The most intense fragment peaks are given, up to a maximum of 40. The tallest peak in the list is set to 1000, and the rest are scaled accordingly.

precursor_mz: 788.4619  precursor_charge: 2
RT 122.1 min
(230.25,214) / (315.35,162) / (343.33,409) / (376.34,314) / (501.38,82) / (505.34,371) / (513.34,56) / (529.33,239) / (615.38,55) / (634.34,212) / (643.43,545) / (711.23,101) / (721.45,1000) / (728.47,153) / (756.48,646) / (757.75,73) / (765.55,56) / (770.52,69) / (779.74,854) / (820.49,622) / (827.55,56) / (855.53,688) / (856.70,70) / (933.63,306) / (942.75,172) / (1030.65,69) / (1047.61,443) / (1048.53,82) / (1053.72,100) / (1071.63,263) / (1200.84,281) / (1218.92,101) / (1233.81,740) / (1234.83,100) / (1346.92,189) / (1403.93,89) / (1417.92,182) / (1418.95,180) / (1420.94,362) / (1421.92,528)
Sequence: [+229.1629]-LWNLVSEQ[+0.9840]K[+229.1629] (0.99)
Theoretical neutral mass: 1574.9074 Da; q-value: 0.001; Protein match: Large ribosomal subunit protein uL15 (PAPYR_1399, A0ABQ8UV06); Location: 234-242; Species: Paratrimastix pyriformis; Residues whose order the peaks leave open: none
Fragment matches:
y1	376.34
y2	505.34
y3	634.34
y4	721.45
y5	820.49
y6	933.63
y7	1047.61
y8	1233.81
b1	343.33
b2	529.33
b3	643.43
b4	756.48
b5	855.53
b6	942.75
b7	1071.63
b8	1200.84
y7-NH3	1030.65
b7-H2O	1053.72
a1	315.35
a2	501.38
a3	615.38
a4	728.47
a5	827.55
precursor-H2O++	779.74
b5 isotope	856.70
y7 isotope	1048.53
y8 isotope	1234.83

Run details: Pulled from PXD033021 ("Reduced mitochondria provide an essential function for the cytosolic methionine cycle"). The sample analysed here came from Paratrimastix pyriformis. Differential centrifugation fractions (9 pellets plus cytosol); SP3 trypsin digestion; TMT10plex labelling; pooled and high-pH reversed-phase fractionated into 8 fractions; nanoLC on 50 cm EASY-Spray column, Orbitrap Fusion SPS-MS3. Experimental condition: material: cells; tmt channels: differential centrifugation subcellular fractions (LOPIT). The sample was digested using trypsin. Tandem mass spectra were obtained on Orbitrap Fusion by means of CID fragmentation. Fragment tolerance: 0.5 m/z.